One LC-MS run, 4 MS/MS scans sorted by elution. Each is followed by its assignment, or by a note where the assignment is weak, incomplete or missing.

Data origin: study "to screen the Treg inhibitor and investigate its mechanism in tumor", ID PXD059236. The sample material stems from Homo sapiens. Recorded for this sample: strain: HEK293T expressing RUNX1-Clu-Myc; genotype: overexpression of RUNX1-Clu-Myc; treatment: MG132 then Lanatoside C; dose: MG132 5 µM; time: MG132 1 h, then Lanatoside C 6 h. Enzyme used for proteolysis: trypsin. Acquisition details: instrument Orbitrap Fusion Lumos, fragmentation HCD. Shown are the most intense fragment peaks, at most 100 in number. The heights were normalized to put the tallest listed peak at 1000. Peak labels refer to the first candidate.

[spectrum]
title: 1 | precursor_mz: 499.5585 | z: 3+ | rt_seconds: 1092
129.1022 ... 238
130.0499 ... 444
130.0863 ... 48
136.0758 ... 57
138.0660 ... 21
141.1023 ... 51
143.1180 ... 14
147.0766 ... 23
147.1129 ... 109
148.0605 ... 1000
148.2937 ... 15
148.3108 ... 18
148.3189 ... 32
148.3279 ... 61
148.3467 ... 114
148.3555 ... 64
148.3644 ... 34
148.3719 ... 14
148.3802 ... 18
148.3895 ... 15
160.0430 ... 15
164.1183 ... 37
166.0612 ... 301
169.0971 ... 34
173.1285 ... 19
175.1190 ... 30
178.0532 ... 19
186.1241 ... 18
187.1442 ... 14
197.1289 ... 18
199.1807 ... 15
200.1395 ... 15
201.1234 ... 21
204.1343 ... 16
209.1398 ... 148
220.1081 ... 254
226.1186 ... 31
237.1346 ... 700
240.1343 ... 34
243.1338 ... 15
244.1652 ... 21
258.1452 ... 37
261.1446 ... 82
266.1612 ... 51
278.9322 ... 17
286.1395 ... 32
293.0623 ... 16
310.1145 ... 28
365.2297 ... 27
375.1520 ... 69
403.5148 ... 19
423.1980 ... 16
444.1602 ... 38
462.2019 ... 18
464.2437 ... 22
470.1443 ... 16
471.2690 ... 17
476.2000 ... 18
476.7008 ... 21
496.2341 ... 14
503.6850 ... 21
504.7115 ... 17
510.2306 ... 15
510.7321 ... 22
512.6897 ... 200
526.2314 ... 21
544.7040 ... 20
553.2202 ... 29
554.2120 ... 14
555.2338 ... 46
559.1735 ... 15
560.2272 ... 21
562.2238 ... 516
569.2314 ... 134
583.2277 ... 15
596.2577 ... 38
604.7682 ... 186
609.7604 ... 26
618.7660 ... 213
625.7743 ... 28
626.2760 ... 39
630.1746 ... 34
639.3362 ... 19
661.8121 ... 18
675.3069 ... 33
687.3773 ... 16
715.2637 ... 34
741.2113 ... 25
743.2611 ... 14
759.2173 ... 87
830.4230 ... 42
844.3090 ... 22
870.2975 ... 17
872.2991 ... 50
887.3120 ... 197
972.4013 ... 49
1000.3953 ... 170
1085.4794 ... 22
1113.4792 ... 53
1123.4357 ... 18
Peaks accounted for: y1-H2O 130.05, y1 148.06, a2 209.14, b2 237.13, int(KE-H2O) 240.13, y2-H2O 243.13, int(KE) 258.15, y2 261.14, int(HK) 266.16, int(GDL) 286.14, int(HGD) 310.11, b3 365.23, int(HGDL) 423.20, int(C[Carbamidomethyl]HGD) 470.14, b7++ 476.20, b7++ iso1 476.70, b8++ 504.71, b9-H2O++ 553.22, int(HKEC[Carbamidomethyl]) 555.23, b9++ 562.22, b10-H2O++ 609.76, b10++ 618.77, b11++ 675.31, b9 1123.44
Assignment: VHKEC[Carbamidomethyl]C[Carbamidomethyl]HGDLLE 99%
Error: -0.7 ppm
Precursor neutral mass: 1495.654 Da

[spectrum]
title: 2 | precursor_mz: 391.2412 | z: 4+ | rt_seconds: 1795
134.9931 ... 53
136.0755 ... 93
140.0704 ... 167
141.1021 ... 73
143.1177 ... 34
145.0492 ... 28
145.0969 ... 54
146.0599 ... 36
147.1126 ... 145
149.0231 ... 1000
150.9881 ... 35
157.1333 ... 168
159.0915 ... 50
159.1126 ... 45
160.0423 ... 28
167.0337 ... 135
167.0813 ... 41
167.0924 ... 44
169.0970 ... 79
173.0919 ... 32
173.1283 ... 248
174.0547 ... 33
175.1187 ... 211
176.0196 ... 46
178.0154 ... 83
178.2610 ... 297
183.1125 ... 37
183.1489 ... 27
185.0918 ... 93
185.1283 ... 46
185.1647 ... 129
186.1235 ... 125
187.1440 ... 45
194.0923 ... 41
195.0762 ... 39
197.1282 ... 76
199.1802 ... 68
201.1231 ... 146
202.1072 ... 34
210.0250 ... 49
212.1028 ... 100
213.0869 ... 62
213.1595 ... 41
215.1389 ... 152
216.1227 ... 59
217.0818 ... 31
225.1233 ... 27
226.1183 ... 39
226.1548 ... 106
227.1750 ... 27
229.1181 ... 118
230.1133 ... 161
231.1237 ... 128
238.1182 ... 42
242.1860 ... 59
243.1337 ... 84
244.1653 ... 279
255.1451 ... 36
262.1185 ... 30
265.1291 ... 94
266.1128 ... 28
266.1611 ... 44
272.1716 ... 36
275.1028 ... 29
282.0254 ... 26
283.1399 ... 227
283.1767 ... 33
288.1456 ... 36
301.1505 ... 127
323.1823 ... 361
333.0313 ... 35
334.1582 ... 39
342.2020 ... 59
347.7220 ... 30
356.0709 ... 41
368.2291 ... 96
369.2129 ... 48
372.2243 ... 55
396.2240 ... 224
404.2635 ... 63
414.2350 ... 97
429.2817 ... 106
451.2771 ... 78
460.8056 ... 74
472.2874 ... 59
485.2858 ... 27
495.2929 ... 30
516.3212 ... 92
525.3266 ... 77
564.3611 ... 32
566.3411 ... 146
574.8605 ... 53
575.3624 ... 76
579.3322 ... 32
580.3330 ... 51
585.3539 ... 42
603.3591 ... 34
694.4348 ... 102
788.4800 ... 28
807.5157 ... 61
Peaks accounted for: y1 147.11, b2-H2O 212.10, b2-NH3 213.09, y2-H2O 226.15, b2 230.11, y2 244.17, b3-H2O 283.14, b3 301.15, int(LVE) 342.20, y5++ 347.72, b4-H2O 396.22, y6++ 404.26, b4 414.24, y3 429.28, int(KHK[Carbamidomethyl]) 451.28, y7++ 460.81, b5-H2O 495.29, y8-H2O++ 516.32, y8++ 525.33, int(LKHK[Carbamidomethyl]) 564.36, y4 566.34, y9++ 574.86, y5 694.43, y6 807.52
Assignment: QTALVELLKHK[Carbamidomethyl]PK 85%
Error: +0.3 ppm
Precursor neutral mass: 1560.936 Da

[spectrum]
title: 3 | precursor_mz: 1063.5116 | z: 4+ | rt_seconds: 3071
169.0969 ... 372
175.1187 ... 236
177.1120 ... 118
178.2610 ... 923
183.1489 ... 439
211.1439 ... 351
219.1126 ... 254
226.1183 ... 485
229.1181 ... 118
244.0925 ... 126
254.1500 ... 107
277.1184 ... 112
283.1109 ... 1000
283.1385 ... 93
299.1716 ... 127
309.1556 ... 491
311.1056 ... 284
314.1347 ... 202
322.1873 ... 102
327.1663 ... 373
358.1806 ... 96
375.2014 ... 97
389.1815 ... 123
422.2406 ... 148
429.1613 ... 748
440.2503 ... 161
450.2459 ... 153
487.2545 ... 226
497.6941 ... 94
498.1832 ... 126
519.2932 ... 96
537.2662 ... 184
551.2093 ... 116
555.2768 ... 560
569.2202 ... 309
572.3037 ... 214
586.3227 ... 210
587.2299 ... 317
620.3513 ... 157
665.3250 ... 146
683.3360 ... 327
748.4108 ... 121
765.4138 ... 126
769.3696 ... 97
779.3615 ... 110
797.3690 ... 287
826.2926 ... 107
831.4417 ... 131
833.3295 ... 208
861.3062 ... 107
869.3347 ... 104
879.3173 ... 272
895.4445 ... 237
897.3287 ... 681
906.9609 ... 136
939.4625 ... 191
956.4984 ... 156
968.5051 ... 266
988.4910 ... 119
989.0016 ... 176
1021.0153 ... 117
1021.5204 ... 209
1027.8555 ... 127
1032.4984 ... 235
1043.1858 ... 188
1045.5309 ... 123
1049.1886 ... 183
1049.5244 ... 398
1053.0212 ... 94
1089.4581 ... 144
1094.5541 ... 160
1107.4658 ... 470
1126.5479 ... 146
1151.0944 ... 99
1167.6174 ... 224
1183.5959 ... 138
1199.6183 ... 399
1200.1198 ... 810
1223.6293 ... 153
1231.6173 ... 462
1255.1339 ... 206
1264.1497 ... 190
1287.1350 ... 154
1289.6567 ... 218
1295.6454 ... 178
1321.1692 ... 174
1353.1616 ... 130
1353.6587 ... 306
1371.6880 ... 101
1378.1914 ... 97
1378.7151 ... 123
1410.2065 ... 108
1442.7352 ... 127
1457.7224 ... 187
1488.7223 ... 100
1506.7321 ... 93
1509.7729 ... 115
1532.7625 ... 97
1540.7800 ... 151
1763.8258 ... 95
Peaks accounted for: y1 175.12, int(PAG) 226.12, a2 283.11, int(QGI) 299.17, b2 311.11, int(PTD) 314.13, y2 322.19, int(PAGT) 327.17, int(PTDD) 429.16, int(PAGTL) 440.25, y3 450.25, int(PLFE) 487.25, int(PAGTLD) 555.28, int(PLFEV) 586.32, int(PTDDSA) 587.23, y5 620.35, y6 748.41, b7 826.29, b8-CH4SO 833.33, a8 869.33, b8-H2O 879.32, b8 897.33, y16++ 988.49, y17++ 1053.02, b10-H2O 1089.46, b10 1107.47, y18++ 1126.55, y20++ 1231.62, y21-NH3++ 1287.14, y21++ 1295.65, y22++ 1353.16, y22++ iso1 1353.66, y12 1506.73, y14 1763.83
Assignment: M[Oxidation]YPTDDSAPLPAGTLDQPLFEVIQEAMQKHM[Dioxidation]QGIQFR 50%; else M[Oxidation]YPTDDSAPLPAGTLDQPLFEVIQEAM[Dioxidation]QKHMQGIQFR 35%
Precursor neutral mass: 4250.017 Da

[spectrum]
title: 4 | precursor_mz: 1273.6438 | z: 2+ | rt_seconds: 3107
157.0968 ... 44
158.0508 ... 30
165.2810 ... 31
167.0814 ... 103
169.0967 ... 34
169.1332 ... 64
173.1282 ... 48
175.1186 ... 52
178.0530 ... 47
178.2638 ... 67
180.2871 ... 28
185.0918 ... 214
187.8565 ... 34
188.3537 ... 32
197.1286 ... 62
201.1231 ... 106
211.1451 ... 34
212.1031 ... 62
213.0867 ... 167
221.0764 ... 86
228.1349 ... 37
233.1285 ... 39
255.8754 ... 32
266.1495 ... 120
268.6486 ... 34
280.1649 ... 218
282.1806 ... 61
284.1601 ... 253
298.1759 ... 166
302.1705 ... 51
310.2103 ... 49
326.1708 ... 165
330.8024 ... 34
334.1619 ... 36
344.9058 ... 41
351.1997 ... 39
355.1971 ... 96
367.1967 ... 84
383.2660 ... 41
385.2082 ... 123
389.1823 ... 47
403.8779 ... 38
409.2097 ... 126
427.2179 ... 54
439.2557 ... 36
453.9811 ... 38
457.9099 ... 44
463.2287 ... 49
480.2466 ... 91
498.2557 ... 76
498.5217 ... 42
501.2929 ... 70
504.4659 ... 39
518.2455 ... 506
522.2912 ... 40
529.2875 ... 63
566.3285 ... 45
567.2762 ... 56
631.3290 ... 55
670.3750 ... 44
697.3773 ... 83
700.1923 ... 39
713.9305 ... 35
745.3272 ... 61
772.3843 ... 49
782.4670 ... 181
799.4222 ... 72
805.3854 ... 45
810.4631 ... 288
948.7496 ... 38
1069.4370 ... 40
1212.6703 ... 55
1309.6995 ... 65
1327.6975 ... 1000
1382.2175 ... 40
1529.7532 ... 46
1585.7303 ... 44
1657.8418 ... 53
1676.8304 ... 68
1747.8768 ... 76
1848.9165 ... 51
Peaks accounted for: a2 173.13, b2 201.12, y2 221.08, int(LPS-H2O) 280.16, int(PAL) 282.18, b3-H2O 284.16, int(LPS) 298.18, b3 302.17, int(PDL) 326.17, y3 334.16, b4-H2O 355.20, int(PSIS) 385.21, int(PDLT) 427.22, int(PDLTA) 498.26, y5 518.25, int(PRQF) 529.29, b6-H2O 567.28, y6 631.33, int(PRQFPA) 697.38, b8 799.42, y12-H2O 1309.70, y12 1327.70, y14 1529.75, y15 1676.83, b16 1747.88, y17 1848.92
Assignment: LSTAPDLTAFSDPRQFPALPSISD 98%
Error: +1.2 ppm
Precursor neutral mass: 2545.273 Da